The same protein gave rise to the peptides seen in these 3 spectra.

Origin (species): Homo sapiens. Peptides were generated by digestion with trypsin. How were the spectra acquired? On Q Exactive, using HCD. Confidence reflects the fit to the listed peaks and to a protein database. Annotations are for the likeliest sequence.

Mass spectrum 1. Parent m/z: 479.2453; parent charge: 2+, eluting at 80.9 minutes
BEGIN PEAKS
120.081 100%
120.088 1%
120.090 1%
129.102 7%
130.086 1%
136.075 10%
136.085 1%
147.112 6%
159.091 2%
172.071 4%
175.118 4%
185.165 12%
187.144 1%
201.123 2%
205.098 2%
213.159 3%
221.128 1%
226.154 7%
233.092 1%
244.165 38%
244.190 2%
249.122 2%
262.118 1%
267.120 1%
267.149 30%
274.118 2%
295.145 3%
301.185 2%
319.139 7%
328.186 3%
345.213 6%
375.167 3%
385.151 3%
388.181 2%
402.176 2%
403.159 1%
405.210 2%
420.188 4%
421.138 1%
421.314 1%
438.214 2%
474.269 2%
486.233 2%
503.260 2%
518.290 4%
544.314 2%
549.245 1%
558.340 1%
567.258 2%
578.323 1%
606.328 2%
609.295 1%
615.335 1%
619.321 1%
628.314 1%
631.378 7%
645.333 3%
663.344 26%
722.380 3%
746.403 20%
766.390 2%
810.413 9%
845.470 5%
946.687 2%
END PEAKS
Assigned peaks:
y1 +K	147.11
y2 +P	244.17
y3 +T	345.21
y5 +NF	606.33
y6 +G	663.34
y7 +F	810.41
b2 +FF	295.15
y1-H2O	129.10
y1-NH3	130.09
y2-H2O	226.15
y3-NH3	328.19
y4-H2O	474.27
y6-H2O	645.33
a2	267.15
int GN	172.07
int FG	205.10
int FT-CO	221.13
int FT	249.12
int NF	262.12
int FGN	319.14
int GNFT	420.19
imm. F	120.08
Match: FFGNFTPK
Confidence: 99%
Looks chimeric with: IVDLLTER [z=2] - y1 175.12, b2 213.16, y3 405.21, y4 518.29, y5 631.38, y6 746.40, y7 845.47

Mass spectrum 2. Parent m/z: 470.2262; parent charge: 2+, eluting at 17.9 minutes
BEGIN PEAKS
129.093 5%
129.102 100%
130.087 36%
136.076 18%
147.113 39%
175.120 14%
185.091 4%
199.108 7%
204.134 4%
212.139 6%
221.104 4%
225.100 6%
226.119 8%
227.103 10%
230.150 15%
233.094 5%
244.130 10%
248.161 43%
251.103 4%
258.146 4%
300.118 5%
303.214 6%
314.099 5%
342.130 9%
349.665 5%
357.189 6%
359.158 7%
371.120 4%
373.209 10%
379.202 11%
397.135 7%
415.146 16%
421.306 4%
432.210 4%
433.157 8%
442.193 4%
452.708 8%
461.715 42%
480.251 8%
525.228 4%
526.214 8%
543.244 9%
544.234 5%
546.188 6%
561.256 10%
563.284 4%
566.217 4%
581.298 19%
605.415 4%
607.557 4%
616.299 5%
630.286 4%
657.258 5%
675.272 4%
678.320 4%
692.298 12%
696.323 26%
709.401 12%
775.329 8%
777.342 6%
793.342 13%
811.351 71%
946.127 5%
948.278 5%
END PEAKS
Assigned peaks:
y1 +K	147.11
y2 +T	248.16
y3 +M	379.20
y4 +T	480.25
y5 +T	581.30
y6 +D	696.32
y7 +D	811.35
b2 +KD	244.13
b3 +D	359.16
b5 +TT	561.26
b6 +M	692.30
b7 +T	793.34
y1-H2O	129.10
y1-NH3	130.09
y2-H2O	230.15
y5-H2O	563.28
y6-H2O	678.32
b2-H2O	226.12
b2-NH3	227.10
b3-NH3	342.13
b4-H2O	442.19
b5-H2O	543.24
b6-NH3	675.27
b7-H2O	775.33
parent-NH3^2	461.72
int DDTT	433.16
Match: KDDTTMTK
Confidence: 99%

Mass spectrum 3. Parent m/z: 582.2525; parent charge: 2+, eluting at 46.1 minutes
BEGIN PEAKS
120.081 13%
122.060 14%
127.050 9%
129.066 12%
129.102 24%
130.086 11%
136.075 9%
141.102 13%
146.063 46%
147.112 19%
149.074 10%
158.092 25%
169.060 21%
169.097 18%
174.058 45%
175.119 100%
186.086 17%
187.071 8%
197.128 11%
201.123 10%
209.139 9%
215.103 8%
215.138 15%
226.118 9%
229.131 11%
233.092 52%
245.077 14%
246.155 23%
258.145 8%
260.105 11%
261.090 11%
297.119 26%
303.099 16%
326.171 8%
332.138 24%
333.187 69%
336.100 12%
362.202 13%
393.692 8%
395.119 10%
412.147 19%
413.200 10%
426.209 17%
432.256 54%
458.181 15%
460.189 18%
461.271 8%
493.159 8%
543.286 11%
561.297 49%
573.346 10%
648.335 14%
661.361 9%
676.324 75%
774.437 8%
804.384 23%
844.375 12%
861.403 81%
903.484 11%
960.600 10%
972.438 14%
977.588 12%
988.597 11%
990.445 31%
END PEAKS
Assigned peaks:
y1 +R	175.12
y2 +A	246.16
y3 +S	333.19
y4 +V	432.26
y5 +E	561.30
y6 +D	676.32
y7 +Q	804.38
y8 +G	861.40
y9 +E	990.45
b1 +(ac)-M	174.06
b2 +E	303.10
y1-NH3	158.09
y2-NH3	229.13
y5-H2O	543.29
y7-H2O^2	393.69
y8-NH3	844.38
y9-H2O	972.44
a1	146.06
int EG-H2O	169.06
int GQ	186.09
int EG	187.07
int DE	245.08
int VSA	258.15
Match: (ac)-MEGQDEVSAR
Confidence: 99%

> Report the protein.
Limb region 1 protein homolog (LMBR1, Q8WVP7).

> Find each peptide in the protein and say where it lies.
MEGQDEVSAR (1-10), FFGNFTPK (371-378), KDDTTMTK (379-386).

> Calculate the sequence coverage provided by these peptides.
The peptides include 26 of the 490 residues of the protein (5%).